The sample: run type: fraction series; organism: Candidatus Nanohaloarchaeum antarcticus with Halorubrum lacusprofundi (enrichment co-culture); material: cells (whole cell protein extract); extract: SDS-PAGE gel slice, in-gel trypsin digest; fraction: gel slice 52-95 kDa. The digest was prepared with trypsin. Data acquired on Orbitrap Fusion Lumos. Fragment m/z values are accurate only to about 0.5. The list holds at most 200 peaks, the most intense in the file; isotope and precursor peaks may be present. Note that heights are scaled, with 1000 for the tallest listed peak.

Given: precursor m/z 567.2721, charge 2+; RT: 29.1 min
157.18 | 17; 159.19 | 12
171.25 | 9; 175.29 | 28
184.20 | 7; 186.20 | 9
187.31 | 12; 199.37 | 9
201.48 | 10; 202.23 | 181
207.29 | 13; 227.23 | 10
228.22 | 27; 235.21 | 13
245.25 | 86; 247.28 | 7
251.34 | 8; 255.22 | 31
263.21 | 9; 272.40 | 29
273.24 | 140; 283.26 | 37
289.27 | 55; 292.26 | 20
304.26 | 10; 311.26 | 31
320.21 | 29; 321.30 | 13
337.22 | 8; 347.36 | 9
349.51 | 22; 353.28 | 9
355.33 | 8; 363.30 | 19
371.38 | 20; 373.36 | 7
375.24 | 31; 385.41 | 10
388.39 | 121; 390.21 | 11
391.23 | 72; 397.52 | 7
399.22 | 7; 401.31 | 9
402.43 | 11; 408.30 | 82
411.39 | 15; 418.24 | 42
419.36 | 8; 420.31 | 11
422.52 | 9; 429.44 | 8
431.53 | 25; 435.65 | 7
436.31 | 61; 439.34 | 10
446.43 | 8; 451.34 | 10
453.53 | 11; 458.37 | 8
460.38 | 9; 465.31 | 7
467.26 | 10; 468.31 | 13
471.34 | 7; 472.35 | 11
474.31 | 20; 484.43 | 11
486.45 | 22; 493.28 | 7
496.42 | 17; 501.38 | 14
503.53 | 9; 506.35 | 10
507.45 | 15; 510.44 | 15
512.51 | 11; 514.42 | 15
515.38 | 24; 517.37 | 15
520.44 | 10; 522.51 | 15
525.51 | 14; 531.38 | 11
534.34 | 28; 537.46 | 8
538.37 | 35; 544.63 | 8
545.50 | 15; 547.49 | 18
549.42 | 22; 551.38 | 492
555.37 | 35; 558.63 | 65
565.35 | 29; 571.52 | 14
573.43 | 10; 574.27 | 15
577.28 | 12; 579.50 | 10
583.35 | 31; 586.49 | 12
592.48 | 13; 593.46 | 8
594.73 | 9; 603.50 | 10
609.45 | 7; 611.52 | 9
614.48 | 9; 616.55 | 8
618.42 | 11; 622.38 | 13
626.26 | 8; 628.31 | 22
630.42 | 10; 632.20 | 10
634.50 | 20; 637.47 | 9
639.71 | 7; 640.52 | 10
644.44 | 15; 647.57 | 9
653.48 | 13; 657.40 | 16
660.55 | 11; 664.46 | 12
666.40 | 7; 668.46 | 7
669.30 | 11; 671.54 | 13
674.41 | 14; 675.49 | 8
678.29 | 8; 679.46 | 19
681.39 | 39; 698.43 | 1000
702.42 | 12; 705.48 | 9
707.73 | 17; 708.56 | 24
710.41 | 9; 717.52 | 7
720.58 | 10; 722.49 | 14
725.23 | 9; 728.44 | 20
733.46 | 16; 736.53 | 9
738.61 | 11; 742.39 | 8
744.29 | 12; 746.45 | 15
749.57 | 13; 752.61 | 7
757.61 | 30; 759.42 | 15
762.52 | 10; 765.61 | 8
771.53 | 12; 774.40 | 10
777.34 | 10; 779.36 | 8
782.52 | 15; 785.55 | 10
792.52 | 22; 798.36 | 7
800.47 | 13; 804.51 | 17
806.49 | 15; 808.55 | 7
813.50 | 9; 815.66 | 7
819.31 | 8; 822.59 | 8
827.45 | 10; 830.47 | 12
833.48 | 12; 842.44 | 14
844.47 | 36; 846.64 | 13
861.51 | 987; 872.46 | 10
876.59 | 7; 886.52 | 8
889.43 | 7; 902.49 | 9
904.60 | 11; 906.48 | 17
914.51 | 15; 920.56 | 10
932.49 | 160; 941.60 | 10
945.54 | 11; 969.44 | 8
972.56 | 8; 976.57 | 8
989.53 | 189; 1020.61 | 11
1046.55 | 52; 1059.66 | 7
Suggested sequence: SGGAYFYVNR (confidence 0.99)
PTMs: none; Elemental formula: C52H72N14O15; Calculated monoisotopic mass: 1132.5302 Da; Precursor mass error: -0.5 ppm; Backbone bonds with an ion: 9 of 9; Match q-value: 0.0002; Neutral mass: 1132.530 Da
Peak annotations: 175.29 (y1); 289.27 (y2); 388.39 (y3); 551.38 (y4); 698.43 (y5); 861.51 (y6); 431.53 (y6²⁺); 932.49 (y7); 989.53 (y8); 1046.55 (y9); 202.23 (b3); 273.24 (b4); 436.31 (b5); 583.35 (b6); 534.34 (y4-NH3); 681.39 (y5-NH3); 844.47 (y6-NH3); 255.22 (b4-H2O); 418.24 (b5-H2O); 245.25 (a4); 408.30 (a5); 555.37 (a6); 419.36 (b5-H2O isotope)